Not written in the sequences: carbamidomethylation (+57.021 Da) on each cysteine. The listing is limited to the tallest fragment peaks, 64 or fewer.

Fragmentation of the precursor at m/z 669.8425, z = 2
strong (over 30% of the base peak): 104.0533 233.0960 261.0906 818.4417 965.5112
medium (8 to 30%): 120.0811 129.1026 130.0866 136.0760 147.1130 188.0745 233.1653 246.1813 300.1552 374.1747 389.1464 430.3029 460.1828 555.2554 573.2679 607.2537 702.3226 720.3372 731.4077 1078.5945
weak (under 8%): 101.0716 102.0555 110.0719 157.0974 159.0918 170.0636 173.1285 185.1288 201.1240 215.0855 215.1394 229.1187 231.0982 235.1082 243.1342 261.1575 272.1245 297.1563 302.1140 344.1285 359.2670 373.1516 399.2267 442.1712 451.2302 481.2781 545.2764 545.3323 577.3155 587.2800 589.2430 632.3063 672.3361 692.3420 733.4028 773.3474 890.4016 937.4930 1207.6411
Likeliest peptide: MEIFSWDALVK
Confidence: very strong, 99%
Theoretical neutral mass: 1337.6690 Da | Precursor mass error: +1.1 ppm | Explained intensity: 74% | Bonds covered: 10 of 10 | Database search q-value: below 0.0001 | Protein match: FAD synthase (FUT82_02985, A0A0B7GWF4) | Location: 1-11 | Residues the ladder does not order: none
Ions assigned: y1 = 147.1130, y2 = 246.1813, y3 = 359.2670, y4 = 430.3029, y5 = 545.3323, y6 = 731.4077, y7 = 818.4417, y8 = 965.5112, y9 = 1078.5945, y10 = 1207.6411, b2 = 261.0906, b3 = 374.1747, y1-H2O = 129.1026, y1-NH3 = 130.0866, a2 = 233.0960, internal AL = 185.1288, internal EI-CO = 215.1394, internal IF-CO = 233.1653, internal FS = 235.1082, internal EI = 243.1342, internal IF = 261.1575, internal DAL = 300.1552, internal WD = 302.1140, internal WDA = 373.1516, internal SWD = 389.1464, internal DALV = 399.2267, internal SWDA = 460.1828, immonium E = 102.0555, immonium M = 104.0533, immonium F = 120.0811, immonium W = 159.0918

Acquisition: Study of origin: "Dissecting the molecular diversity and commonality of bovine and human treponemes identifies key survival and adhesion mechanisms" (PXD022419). Digestion: trypsin. Analysis was carried out on Q Exactive.